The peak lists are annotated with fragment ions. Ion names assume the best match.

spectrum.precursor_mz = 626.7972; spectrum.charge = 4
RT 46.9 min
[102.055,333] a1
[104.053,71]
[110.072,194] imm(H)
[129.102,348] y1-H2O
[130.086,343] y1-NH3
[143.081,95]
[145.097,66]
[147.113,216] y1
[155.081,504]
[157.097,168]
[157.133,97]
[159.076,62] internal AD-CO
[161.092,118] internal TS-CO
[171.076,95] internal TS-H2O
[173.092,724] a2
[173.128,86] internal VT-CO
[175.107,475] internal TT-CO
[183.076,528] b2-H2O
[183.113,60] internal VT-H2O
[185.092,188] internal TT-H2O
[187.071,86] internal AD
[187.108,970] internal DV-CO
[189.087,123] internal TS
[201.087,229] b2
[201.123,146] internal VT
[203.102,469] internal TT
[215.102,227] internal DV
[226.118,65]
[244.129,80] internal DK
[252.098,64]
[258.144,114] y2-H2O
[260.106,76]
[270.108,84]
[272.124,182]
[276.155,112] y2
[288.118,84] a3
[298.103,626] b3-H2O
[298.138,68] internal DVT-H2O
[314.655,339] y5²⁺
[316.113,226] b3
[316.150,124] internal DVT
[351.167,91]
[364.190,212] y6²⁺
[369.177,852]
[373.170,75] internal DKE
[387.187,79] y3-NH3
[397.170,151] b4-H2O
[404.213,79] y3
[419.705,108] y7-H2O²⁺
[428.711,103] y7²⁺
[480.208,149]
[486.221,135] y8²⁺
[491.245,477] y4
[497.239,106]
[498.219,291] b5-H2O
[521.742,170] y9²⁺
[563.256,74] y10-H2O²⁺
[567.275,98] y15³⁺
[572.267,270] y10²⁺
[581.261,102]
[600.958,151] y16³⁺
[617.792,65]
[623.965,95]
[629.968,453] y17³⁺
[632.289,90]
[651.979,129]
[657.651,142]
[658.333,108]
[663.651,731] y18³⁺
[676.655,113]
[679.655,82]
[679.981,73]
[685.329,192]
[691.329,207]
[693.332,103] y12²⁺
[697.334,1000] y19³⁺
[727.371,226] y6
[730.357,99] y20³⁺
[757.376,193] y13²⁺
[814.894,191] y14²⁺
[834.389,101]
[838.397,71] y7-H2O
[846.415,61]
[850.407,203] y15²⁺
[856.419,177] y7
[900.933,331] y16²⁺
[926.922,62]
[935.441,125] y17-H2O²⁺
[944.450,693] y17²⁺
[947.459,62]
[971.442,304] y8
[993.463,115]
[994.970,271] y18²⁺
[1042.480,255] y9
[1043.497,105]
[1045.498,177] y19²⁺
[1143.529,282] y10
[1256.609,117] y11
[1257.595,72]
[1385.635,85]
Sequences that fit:
* EADVTTSTADKELTADEVHSQEK	secure
Mods: none
Formula: C102H166N28O45
Calculated mass: 2503.1562 Da
Explained intensity: 77%
Cleavages seen: 21 of 22
Neutral mass: 2503.160 Da
Order taken from the database: E1-A2

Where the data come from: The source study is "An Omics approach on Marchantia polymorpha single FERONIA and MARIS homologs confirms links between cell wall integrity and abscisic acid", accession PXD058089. Taxon: Marchantia polymorpha. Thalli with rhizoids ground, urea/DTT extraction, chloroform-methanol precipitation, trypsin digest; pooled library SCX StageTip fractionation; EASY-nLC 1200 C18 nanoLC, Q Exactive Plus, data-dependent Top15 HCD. The sample: run type: fraction series; material: thallus with rhizoids; pooled conditions: Tak-1, Tak-2, Mpfer-1, Mpmri-1; extract: strong cation exchange fractionation; fraction: SCX fraction 5. The peptides come from proteins digested with trypsin. Instrument = Q Exactive Plus; fragmentation = HCD.